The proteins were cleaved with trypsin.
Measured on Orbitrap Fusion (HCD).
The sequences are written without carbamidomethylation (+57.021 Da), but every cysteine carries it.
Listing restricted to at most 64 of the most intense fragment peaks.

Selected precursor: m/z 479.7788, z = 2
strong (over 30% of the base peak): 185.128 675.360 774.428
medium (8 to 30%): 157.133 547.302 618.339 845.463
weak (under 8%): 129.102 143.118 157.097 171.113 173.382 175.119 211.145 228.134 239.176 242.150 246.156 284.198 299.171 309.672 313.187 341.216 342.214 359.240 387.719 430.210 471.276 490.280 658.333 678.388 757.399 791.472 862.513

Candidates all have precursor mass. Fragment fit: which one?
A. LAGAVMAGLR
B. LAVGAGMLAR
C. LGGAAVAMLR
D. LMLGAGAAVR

The answer is B. Counting the matched b and y ions gives 8 for A, 14 for B, 6 for C and 2 for D.

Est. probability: 0.99
Ions assigned:
internal VG-CO 129.102
internal AV-CO 143.118
internal VG 157.097
a(2) 157.133
internal AV 171.113
y(1) 175.119
b(2) 185.128
internal AVG 228.134
y(2) 246.156
b(3) 284.198
internal AVGA 299.171
y(6)++ 309.672
b(4) 341.216
y(3)-NH3 342.214
y(3) 359.240
y(8)++ 387.719
y(4) 490.280
y(5) 547.302
y(6) 618.339
y(7)-NH3 658.333
y(7) 675.360
y(8)-NH3 757.399
y(8) 774.428
y(9) 845.463